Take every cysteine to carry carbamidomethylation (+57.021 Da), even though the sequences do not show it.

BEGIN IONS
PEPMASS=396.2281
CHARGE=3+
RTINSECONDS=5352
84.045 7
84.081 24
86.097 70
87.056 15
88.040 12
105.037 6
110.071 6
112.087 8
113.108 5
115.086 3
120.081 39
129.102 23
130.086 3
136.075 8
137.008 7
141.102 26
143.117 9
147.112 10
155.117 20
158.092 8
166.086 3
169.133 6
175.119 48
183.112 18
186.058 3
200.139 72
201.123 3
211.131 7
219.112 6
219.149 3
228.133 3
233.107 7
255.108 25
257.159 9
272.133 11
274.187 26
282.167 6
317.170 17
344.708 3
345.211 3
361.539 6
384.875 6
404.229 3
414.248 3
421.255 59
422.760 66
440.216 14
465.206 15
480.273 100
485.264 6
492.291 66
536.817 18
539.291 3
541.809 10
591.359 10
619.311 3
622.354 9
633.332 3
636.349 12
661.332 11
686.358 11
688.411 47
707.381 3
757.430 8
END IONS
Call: NIDRPVAFVR, probability 99%
Modified residues: none | Monoisotopic mass: 1185.6618 Da | Bond coverage: 9 of 9 | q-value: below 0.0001
Peaks accounted for:
- 86.097: imm. L/I
- 87.056: a(1)
- 88.040: imm. D
- 112.087: imm. R-NH3
- 120.081: imm. F
- 158.092: y(1)-NH3
- 175.119: y(1)
- 200.139: a(2)
- 211.131: y(3)^2
- 219.112: AF internal
- 228.133: b(2)
- 257.159: y(2)-NH3
- 272.133: DR internal
- 274.187: y(2)
- 344.708: y(6)^2
- 404.229: y(3)-NH3
- 414.248: y(7)-NH3^2
- 421.255: y(3)
- 422.760: y(7)^2
- 480.273: y(8)^2
- 492.291: y(4)
- 536.817: y(9)^2
- 591.359: y(5)
- 688.411: y(6)

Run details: The study's record names Macaca mulatta and Rattus norvegicus. The sample: material: dorsolateral prefrontal cortex; time: 25.3 years of age; age group: aged; extract: heat-stable fraction, total lysate (unenriched). Digestion was done with trypsin. Recorded on Q Exactive.